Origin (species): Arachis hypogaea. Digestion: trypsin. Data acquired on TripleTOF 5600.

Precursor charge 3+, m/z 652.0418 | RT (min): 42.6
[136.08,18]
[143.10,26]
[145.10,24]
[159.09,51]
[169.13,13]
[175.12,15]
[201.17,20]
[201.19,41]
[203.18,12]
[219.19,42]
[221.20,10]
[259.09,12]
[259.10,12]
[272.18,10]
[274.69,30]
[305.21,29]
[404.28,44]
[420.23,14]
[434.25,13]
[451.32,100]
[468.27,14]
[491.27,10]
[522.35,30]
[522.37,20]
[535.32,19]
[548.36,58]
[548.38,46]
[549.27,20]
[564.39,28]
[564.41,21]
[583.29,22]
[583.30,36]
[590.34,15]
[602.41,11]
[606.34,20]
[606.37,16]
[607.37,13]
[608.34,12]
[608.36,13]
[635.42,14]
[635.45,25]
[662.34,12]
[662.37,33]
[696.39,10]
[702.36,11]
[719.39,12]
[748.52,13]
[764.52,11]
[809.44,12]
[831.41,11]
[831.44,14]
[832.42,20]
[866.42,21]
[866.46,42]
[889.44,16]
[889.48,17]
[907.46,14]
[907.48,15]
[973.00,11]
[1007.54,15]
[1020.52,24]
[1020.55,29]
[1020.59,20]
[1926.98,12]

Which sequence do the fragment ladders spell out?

The precursor has m/z 652.0418 and charge 3+, which gives a neutral mass of 1953.104 Da.

Take water plus a proton (19.018) as the start and read the y series from the C-terminus:
y1 451.32: +432.30 = K(+304.21)
y2 522.35: +71.03 = A
y3 635.45: +113.10 = L/I
y4 748.52: +113.07 = L/I
Remaining mass between the last y ion and MH+: 1205.59 = a gap of unknown composition

b ladder from the N-terminus, baseline proton = 1.007:
b1 434.25: +433.24 = E with the terminal +304.21
b2 491.27: +57.02 = G
b3 590.34: +99.07 = V
b4 719.39: +129.05 = E
b6 907.46: +188.07 = a gap that may be G + M, or S + T (this step gives no order)
b7 1020.55: +113.09 = L/I

b 1020.55 plus y 748.52 differs from the neutral mass plus two protons by 186.05 = W

Sequence with mass gaps: [iTRAQ8plex]-EGVE<gap 188.07>LWLLAK[iTRAQ8plex]. Mass does not tell L from I, so L stands for either.

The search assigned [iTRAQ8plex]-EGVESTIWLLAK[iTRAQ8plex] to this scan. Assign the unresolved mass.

188.07: ST, 188.080 by calculation
Whole peptide: calculated 1953.140 Da, measured 1953.104.

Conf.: 99%
Peak labels:
159.09 → imm. W
305.21 → whole tag
434.25 → b1
451.32 → y1
491.27 → b2
522.35 → y2
590.34 → b3
635.45 → y3
719.39 → b4
748.52 → y4
889.44 → b6-H2O
907.46 → b6
1020.55 → b7